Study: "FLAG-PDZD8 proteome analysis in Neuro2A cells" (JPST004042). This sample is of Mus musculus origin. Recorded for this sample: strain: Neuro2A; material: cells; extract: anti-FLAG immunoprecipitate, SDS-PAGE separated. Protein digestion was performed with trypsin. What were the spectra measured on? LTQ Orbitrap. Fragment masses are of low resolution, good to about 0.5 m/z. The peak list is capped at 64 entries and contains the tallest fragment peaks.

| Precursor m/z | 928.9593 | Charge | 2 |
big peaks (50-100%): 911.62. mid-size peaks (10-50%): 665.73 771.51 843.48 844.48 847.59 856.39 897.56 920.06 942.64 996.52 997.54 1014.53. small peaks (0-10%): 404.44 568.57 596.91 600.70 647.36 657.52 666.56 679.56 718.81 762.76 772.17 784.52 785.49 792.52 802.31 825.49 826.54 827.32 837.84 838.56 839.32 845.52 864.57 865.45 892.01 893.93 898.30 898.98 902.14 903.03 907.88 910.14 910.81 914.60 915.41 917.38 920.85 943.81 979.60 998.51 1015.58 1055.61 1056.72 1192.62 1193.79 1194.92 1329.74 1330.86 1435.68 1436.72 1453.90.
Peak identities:
- 843.48: y7
- 942.64: y8
- 1055.61: y9
- 1192.62: y10
- 596.91: y10(2+)
- 1329.74: y11
- 665.73: y11(2+)
- 771.51: y13(2+)
- 864.57: y15(2+)
- 802.31: b7
- 915.41: b8
- 1014.53: b9
- 825.49: y7-18
- 826.54: y7-17
- 647.36: b6-18
- 897.56: b8-18
- 996.52: b9-18
- 1435.68: b13-18
- 1436.72: b13-17
- 920.06: precursor-18(2+)
- 844.48: y7 M+1
- 943.81: y8 M+1
- 1015.58: b9 M+1
- 1056.72: y9 M+1
Top hit: EGEPDHHIVPNVEKEK (prob. 99%)
Chemical formula: C80H125N23O28
Calculated monoisotopic mass: 1855.9064 Da
Bonds covered: 7 of 15
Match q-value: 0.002
Source protein: PDZ domain-containing protein 8 (Pdzd8, B9EJ80)
Order taken from the database: G2-E3, P4-D5, P10-K16